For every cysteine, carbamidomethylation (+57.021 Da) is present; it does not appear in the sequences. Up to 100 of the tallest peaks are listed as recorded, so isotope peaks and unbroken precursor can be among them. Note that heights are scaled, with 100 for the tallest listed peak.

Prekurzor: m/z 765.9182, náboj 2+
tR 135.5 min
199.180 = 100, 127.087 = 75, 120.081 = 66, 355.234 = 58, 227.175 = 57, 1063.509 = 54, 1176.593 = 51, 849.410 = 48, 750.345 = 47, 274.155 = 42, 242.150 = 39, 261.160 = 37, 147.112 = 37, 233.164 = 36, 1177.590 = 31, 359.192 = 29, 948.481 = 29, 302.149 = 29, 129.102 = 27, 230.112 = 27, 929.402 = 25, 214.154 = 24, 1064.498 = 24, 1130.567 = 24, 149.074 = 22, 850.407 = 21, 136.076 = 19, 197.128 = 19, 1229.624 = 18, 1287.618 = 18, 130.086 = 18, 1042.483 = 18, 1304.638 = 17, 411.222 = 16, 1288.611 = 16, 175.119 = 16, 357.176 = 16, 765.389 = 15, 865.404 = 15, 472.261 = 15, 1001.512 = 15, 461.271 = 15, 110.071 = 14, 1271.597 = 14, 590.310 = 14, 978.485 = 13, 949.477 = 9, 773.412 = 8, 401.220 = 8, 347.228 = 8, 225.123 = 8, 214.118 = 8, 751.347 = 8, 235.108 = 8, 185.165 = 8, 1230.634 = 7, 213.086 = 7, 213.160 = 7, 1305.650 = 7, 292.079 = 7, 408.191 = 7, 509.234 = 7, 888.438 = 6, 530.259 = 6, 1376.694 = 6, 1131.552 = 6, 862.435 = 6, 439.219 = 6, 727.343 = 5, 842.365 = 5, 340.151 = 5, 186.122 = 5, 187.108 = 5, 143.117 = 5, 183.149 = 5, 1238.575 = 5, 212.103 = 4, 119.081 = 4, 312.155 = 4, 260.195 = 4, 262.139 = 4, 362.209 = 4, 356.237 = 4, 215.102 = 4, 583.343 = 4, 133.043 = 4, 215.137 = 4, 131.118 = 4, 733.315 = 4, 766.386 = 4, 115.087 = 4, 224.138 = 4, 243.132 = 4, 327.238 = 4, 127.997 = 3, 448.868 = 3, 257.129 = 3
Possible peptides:
* LLQLDVVCENSIK: 90%
Chemical formula: C66H115N17O22S
Monoisotopic mass: 1529.8123 Da
Mass error: +6.2 ppm
Intensity explained: 44%
Bonds covered: 11 of 12
Source protein: C-factor (LOC100224487, A0A674HN58)
Protein's organism: Taeniopygia guttata
Order not shown by the fragments: none
Identified fragments:
147.11: y1
260.20: y2
347.23: y3
461.27: y4
590.31: y5
750.35: y6
849.41: y7
948.48: y8
1063.51: y9
1176.59: y10
1304.64: y11
227.18: b2
355.23: b3
583.34: b5
129.10: y1-H2O
130.09: y1-NH3
733.32: y6-NH3
1287.62: y11-NH3
199.18: a2
327.24: a3
357.18: int(QLD)
133.04: C(cam) immonium
356.24: b3 isotope
751.35: y6 isotope
850.41: y7 isotope
949.48: y8 isotope
1177.59: y10 isotope
1288.61: y11-NH3 isotope
1305.65: y11 isotope
Another precursor seems to contribute: FLTQLSDFATM[+15.9949]NK, 2+, precursor 766.37. Ions: b2 261.16, b3 362.21, y3 408.19, y4 509.23, y6 727.34, y7 842.37, y8 929.40, y9 1042.48, b11 1271.60

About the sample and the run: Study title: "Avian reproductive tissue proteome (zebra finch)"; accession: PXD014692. Source species: Taeniopygia guttata. Sample conditions: run type: fraction series; extract: RIPA buffer protein extract, SDS-PAGE in-gel tryptic digest. The proteins had been digested by trypsin. Acquisition details: instrument Q Exactive, fragmentation HCD.